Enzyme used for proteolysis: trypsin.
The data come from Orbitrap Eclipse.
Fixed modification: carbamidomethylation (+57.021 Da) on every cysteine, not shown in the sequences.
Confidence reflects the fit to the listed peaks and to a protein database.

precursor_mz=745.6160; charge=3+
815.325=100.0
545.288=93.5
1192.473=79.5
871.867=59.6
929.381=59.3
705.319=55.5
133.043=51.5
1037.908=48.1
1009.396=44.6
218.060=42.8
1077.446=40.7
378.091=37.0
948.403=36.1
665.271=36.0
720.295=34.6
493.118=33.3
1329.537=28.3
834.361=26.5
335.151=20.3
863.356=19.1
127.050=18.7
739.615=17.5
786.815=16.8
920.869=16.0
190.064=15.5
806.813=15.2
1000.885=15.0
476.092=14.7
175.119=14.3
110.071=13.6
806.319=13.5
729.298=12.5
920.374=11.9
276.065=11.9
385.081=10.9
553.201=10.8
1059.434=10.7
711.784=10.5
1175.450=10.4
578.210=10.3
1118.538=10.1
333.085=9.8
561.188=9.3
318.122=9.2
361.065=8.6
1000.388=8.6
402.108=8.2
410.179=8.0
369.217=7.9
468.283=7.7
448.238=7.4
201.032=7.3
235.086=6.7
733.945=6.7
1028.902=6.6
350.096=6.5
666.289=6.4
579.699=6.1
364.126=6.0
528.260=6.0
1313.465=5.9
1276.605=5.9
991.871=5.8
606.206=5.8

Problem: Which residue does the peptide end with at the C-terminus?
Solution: R (arginine).

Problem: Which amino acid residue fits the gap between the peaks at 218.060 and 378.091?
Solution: The two peaks differ by 160.031; this matches cysteine (C) with carbamidomethylation, residue mass 160.031.

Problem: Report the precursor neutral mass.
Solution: Take the m/z, subtract 1.00728, multiply what remains by 3, and you get 2233.826 Da.

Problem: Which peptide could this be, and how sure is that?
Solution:
1) CGCDLGDQHDENECPICR (confidence 0.99)

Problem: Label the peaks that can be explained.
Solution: 175.119 (y_1 +R); 335.151 (y_2 +C); 448.238 (y_3 +I); 545.288 (y_4 +P); 705.319 (y_5 +C); 834.361 (y_6 +E); 948.403 (y_7 +N); 1077.446 (y_8 +E); 1192.473 (y_9 +D); 1329.537 (y_10 +H); 665.271 (y_10 2+); 729.298 (y_11 2+ +Q); 786.815 (y_12 2+ +D); 815.325 (y_13 2+ +G); 871.867 (y_14 2+ +L); 929.381 (y_15 2+ +D); 1009.396 (y_16 2+ +C); 1037.908 (y_17 2+ +G); 218.060 (b_2 +CG); 378.091 (b_3 +C); 493.118 (b_4 +D); 606.206 (b_5 +L); 579.699 (b_10 2+); 318.122 (y_2-NH3); 528.260 (y_4-NH3); 1059.434 (y_8-H2O); 1175.450 (y_9-NH3); 720.295 (y_11-H2O 2+); 806.319 (y_13-H2O 2+); 806.813 (y_13-NH3 2+); 863.356 (y_14-NH3 2+); 920.374 (y_15-H2O 2+); 920.869 (y_15-NH3 2+); 1000.388 (y_16-H2O 2+); 1000.885 (y_16-NH3 2+); 1028.902 (y_17-H2O 2+); 133.043 (a_1); 190.064 (a_2); 350.096 (a_3); 578.210 (a_5); 739.615 (parent-H2O 3+); 276.065 (CD internal); 333.085 (GCD internal); 110.071 (imm. H)

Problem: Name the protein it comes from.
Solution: GAP45 (TGME49_223940, S8GEQ1), residues 217 to 234.

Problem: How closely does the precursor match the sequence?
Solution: The theoretical value, m/z 745.6155, yields a relative error of +0.7 ppm.